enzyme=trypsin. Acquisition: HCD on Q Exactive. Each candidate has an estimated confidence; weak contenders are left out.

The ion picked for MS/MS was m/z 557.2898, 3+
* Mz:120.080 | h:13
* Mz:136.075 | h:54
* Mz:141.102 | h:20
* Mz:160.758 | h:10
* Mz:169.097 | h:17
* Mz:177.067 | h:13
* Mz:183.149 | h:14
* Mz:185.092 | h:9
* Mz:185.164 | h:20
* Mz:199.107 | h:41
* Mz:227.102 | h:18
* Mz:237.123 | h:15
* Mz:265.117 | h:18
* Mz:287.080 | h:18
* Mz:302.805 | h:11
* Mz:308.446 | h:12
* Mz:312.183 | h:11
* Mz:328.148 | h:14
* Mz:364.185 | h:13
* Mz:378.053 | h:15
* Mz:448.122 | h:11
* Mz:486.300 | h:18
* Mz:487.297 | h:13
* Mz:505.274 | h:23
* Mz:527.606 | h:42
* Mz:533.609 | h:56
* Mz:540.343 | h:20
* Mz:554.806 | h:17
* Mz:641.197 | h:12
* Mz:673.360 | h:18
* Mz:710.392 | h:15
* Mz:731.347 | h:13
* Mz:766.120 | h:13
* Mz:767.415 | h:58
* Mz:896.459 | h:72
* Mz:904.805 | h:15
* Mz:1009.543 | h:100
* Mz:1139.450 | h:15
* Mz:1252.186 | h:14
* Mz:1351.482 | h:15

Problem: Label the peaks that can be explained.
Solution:
486.300: y(4)
312.183: y(5)(2+) +H
710.392: y(6) +S
767.415: y(7) +G
896.459: y(8) +E
1009.543: y(9) +I
505.274: y(9)(2+)
554.806: y(10)(2+) +V
533.609: y(14)(3+)
169.097: b(2) +AP
141.102: a(2)
199.107: internal-PE-CO
227.102: internal-PE
237.123: internal-TY-CO
265.117: internal-TY
328.148: internal-PET
364.185: internal-TYV
136.075: immonium Y

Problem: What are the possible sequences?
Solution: APETYVIEGSHTLPR [almost certain]